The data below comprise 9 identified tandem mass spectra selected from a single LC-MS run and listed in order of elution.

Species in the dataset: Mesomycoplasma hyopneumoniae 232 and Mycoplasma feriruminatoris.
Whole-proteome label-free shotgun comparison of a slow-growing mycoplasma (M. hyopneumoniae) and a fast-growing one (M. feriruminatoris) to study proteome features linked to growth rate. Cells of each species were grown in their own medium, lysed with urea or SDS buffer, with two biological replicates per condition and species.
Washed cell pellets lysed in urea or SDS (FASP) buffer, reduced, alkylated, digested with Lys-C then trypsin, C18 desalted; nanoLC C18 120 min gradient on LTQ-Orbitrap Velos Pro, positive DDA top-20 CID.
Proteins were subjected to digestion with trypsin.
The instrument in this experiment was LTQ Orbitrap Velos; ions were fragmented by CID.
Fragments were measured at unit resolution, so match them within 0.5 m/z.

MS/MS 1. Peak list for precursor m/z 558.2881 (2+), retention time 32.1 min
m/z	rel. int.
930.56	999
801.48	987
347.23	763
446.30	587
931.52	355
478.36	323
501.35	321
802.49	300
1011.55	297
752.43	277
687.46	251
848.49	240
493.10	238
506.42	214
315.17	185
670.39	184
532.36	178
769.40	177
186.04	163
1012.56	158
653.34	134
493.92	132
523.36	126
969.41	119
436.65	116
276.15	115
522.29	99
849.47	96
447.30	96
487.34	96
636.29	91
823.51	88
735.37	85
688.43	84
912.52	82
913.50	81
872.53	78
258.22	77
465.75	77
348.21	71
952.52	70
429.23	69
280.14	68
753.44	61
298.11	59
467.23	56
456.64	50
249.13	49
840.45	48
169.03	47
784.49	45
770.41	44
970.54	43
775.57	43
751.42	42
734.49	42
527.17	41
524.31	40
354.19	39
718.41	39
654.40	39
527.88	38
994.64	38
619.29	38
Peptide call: NAENQIVAEK [0.99]
Annotation: y8 at 930.56; y7 at 801.48; y3 at 347.23; y4 at 446.30; y8 iso1 at 931.52; y9^2 at 501.35; y7 iso1 at 802.49; b7-NH3 at 752.43; y6 at 687.46; b3 at 315.17; b6 at 670.39; b7 at 769.40; b2 at 186.04; b6-NH3 at 653.34; b9 at 969.41; y2 at 276.15; y4 iso1 at 447.30; b8-NH3 at 823.51; y6 iso1 at 688.43; y8-H2O at 912.52; y2-H2O at 258.22; y8^2 at 465.75; b9-NH3 at 952.52; y5^2 at 280.14; b7-NH3 iso1 at 753.44; b3-NH3 at 298.11; b8 at 840.45; b2-NH3 at 169.03; y7-NH3 at 784.49; b7 iso1 at 770.41; b9 iso1 at 970.54; b7-H2O at 751.42; b6-NH3 iso1 at 654.40

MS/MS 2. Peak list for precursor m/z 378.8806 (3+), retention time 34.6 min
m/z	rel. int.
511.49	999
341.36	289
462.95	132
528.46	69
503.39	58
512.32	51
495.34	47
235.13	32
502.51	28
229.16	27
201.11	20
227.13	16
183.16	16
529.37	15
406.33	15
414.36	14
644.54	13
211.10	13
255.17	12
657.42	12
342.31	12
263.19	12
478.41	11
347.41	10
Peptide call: IPLGHDNQLK [0.90]
Annotation: y9^2 at 511.49; y9^3 at 341.36; y8^2 at 462.95

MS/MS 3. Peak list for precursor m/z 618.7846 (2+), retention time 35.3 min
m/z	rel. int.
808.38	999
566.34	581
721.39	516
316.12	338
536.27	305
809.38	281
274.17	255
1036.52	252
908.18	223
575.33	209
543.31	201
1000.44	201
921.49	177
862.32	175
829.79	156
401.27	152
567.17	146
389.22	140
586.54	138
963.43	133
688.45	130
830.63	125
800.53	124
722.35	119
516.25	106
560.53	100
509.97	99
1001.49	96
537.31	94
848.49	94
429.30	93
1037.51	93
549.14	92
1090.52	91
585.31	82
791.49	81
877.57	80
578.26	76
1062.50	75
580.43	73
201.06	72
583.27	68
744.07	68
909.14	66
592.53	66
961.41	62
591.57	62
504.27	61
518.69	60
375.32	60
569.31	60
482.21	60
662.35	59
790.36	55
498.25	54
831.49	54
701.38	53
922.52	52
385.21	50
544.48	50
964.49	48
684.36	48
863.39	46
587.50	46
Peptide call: AEDLSNAM[+15.9949]DVR [0.90]
Annotation: y7 at 808.38; y6 at 721.39; b3 at 316.12; y4 at 536.27; y7 iso1 at 809.38; y2 at 274.17; y9 at 1036.52; y8 at 921.49; a4 at 401.27; y3 at 389.22; b9 at 963.43; y6 iso1 at 722.35; b5 at 516.25; y4 iso1 at 537.31; b8 at 848.49; b4 at 429.30; y9 iso1 at 1037.51; b10 at 1062.50; b2 at 201.06; y10^2 at 583.27; y9^2 at 518.69; y7-H2O at 790.36; b5-H2O at 498.25; b7 at 701.38; y8 iso1 at 922.52; b9 iso1 at 964.49; b7-NH3 at 684.36

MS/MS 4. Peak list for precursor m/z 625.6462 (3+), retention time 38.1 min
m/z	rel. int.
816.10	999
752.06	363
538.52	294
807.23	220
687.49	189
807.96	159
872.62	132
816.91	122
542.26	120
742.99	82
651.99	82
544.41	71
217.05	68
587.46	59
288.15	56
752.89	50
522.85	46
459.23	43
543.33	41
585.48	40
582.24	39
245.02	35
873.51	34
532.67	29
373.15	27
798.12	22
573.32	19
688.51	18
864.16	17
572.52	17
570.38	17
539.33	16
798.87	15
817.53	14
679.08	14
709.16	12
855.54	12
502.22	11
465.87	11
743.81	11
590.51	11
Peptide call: MIQEAEENREADALKK [0.99]
Annotation: y14^2 at 816.10; y13^2 at 752.06; y14-H2O^2 or y14-NH3^2 at 807.23; y12^2 at 687.49; y15^2 at 872.62; b9-H2O^2 at 542.26; y13-H2O^2 at 742.99; y11^2 at 651.99; y14^3 at 544.41; a2 at 217.05; y10^2 at 587.46; y9^2 at 522.85; y4 at 459.23; b2 at 245.02; b3 at 373.15

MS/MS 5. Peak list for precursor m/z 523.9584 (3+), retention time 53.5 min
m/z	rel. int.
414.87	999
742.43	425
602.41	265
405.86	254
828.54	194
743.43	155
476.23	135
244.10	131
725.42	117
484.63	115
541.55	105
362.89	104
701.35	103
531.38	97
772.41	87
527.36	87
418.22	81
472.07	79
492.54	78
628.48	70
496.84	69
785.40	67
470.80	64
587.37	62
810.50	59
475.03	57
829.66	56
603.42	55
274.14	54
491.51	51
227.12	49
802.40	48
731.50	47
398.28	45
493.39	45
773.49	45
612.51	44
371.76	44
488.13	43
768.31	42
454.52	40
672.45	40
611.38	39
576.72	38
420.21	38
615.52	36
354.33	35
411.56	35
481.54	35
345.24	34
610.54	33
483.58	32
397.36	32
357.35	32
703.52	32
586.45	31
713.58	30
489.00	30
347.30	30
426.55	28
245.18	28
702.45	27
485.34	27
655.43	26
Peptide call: RQLETNPEAIASIK [0.99]
Annotation: y8^2 at 414.87; b6 at 742.43; y6 at 602.41; y8-H2O^2 at 405.86; y8 at 828.54; b6 iso1 at 743.43; b8-NH3^2 or b8-H2O^2 at 476.23; b6-NH3 at 725.42; b8^2 at 484.63; y5 at 531.38; b4 at 527.36; y4 at 418.22; b5 at 628.48; y8 iso1 at 829.66; y6 iso1 at 603.42; y7 at 731.50; b3 at 398.28; b5-NH3 at 611.38; y3 at 347.30

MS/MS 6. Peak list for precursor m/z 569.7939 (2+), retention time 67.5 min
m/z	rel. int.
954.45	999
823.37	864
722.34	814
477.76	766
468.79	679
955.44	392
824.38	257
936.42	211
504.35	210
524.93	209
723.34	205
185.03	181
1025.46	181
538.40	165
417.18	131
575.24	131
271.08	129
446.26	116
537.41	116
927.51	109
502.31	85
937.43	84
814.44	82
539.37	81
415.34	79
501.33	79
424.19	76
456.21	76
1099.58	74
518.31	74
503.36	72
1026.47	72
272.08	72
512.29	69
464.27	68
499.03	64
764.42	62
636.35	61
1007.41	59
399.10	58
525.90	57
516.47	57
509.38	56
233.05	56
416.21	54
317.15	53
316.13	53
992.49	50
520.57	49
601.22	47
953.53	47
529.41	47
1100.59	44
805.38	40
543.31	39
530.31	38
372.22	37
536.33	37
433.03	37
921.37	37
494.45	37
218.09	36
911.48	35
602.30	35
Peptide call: LAMTFEEVAK [0.99]
Annotation: y8 at 954.45; y7 at 823.37; y6 at 722.34; y8^2 at 477.76; y8-H2O^2 at 468.79; y8 iso1 at 955.44; y7 iso1 at 824.38; y8-H2O at 936.42; y9-H2O^2 at 504.35; y6 iso1 at 723.34; b2 at 185.03; y9 at 1025.46; b4 at 417.18; y5 at 575.24; y4 at 446.26; y9 iso1 at 1026.47; y9-H2O at 1007.41; b4-H2O at 399.10; y3 at 317.15; b3 at 316.13; b9 at 992.49; y7-H2O at 805.38; b8 at 921.37; y2 at 218.09

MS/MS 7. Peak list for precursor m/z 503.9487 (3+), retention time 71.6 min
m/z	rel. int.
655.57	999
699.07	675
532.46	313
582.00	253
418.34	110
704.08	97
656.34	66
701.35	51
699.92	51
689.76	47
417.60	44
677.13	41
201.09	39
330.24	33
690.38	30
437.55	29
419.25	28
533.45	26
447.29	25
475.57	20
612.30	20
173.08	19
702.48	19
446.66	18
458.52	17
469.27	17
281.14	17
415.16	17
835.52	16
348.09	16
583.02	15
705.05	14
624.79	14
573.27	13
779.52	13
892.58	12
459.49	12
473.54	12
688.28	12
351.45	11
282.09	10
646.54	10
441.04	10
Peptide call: ISFVSFKPEQISK [0.99]
Annotation: y11^2 at 655.57; y12^2 at 699.07; y9^2 at 532.46; y10^2 at 582.00; y6 at 701.35; b2 at 201.09; y11^3 at 437.55; b4 at 447.29; y6 iso1 at 702.48

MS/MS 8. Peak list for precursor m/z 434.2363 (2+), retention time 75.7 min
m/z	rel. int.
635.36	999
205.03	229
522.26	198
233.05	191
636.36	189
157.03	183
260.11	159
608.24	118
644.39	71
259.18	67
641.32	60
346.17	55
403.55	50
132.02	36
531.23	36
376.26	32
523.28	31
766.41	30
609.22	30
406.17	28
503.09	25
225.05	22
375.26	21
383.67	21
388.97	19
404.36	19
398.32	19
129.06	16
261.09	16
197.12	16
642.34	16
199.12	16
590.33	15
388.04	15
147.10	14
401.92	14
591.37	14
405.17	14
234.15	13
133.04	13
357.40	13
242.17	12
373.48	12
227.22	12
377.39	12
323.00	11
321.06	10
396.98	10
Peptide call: TMLFDIK [0.99]
Annotation: y5 at 635.36; a2 at 205.03; y4 at 522.26; b2 at 233.05; y5 iso1 at 636.36; y2 at 260.11; b5 at 608.24; b3 at 346.17; y4 iso1 at 523.28; y6 at 766.41; b5 iso1 at 609.22; y3 at 375.26; y6^2 at 383.67

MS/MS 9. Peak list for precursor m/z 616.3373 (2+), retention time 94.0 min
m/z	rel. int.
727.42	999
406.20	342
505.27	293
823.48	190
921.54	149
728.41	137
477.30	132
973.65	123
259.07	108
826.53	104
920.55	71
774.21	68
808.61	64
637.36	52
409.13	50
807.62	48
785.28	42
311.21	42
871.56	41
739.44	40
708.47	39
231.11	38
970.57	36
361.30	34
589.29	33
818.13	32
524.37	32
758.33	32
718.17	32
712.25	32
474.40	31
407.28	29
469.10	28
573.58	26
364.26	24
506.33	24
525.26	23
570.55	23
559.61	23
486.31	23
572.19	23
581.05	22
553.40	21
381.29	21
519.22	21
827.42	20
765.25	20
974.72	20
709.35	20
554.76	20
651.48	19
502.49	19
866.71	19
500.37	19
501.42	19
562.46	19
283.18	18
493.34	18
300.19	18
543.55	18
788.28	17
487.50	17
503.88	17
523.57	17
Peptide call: [-17.0265]-QALIDAYIVDK [0.90]
Annotation: y7 at 823.48; y5 at 637.36; b8 at 871.56; y6 at 708.47; b9 at 970.57; y3 at 361.30; b5 at 524.37; y4 at 474.40; a4 at 381.29; y6 iso1 at 709.35